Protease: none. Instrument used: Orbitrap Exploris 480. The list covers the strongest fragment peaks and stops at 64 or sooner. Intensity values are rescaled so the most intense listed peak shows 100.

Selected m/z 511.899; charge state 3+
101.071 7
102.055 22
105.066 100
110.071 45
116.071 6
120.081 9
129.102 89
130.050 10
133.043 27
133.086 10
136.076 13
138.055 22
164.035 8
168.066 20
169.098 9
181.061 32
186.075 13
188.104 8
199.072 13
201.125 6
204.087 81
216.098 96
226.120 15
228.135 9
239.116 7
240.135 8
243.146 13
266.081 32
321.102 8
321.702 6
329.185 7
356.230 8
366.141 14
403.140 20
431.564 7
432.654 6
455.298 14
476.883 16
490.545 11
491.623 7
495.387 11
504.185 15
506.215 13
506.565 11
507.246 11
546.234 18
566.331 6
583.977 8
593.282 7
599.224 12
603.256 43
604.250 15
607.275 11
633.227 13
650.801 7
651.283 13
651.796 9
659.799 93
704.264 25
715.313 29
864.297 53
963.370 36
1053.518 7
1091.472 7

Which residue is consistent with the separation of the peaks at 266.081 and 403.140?
The gap comes to 137.059. The residue that fits is histidine (H), residue mass 137.059.

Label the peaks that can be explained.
{"266.081": "y2", "403.140": "y3", "504.185": "y4", "633.227": "y5", "704.264": "y6", "864.297": "y7", "432.654": "y7 2+", "963.370": "y8", "1091.472": "y9", "546.234": "y9 2+", "603.256": "y10 2+", "659.799": "y11 2+", "216.098": "b2", "329.185": "b3", "650.801": "y11-H2O 2+", "651.283": "y11-NH3 2+", "715.313": "y12-NH3 2+", "199.072": "b2-NH3", "507.246": "b9-NH3 2+", "188.104": "a2", "506.215": "prec-NH3 3+", "228.135": "internal-LN", "239.116": "internal-TH", "243.146": "internal-NK", "356.230": "internal-LNK", "455.298": "internal-LNKV", "101.071": "immonium Q", "102.055": "immonium E", "110.071": "immonium H", "133.043": "immonium C(cam)"}

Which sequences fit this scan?
SQLNKVC[+57.0215]AETHC[+57.0215]S
Posterior probability: 99%

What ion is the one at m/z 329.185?
The peak at m/z 329.185 comes from b3, that is, the first 3 residues (SQL), charge 1+.

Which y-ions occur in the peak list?
y2, y3, y4, y5, y6, y7, y8, y9, y10 and y11.

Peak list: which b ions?
b2 and b3.

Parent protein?
Mucin-6 (MUC6, Q6W4X9), residues 581 to 593.